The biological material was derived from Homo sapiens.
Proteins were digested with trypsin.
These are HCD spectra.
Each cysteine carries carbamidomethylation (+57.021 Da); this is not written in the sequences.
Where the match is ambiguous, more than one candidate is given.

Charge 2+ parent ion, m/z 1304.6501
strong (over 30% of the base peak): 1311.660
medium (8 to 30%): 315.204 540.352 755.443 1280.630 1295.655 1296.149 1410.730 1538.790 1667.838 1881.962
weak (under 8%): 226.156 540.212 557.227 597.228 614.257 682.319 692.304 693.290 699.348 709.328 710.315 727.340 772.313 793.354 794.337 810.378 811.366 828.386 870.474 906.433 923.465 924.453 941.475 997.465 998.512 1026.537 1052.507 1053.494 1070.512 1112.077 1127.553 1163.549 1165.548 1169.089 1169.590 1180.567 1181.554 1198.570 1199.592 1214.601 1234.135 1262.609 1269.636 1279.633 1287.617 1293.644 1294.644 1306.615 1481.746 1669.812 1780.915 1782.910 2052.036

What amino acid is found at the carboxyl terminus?
K, lysine.

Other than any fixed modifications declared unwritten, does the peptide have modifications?
No reportable modification.

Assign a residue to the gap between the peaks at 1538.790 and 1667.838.
Gap: 129.048 | Match: glutamate (E) | Residue mass: 129.043

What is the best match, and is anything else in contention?
#1 AAENGNGLTLEGAVPSEQDSQPKPAK	firm, 99%

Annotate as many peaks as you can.
226.156: internal-PK
315.204: y3
540.212: b6-NH3
540.352: y5
557.227: b6
597.228: b7-NH3
614.257: b7
699.348: a8
709.328: b8-H2O
710.315: b8-NH3
727.340: b8
755.443: y7
810.378: b9-H2O
811.366: b9-NH3
828.386: b9
870.474: y8
923.465: b10-H2O
924.453: b10-NH3
941.475: b10
998.512: y9
1026.537: y20^2+
1052.507: b11-H2O
1053.494: b11-NH3
1070.512: b11
1112.077: y22^2+
1127.553: b12
1169.089: y23^2+
1169.590: y23^2+ isotope
1180.567: b13-H2O
1181.554: b13-NH3
1198.570: b13
1214.601: y11
1279.633: b14-H2O
1280.630: b14-NH3
1293.644: y12-H2O
1294.644: y12-NH3
1295.655: parent-H2O^2+
1296.149: parent-NH3^2+
1311.660: y12
1410.730: y13
1481.746: b16
1538.790: y15
1667.838: y16
1780.915: y17
1881.962: y18
2052.036: y20

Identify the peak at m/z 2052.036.
m/z 2052.036 is assigned as y20, that is, the last 20 residues (GLTLEGAVPSEQDSQPKPAK), charge 1+.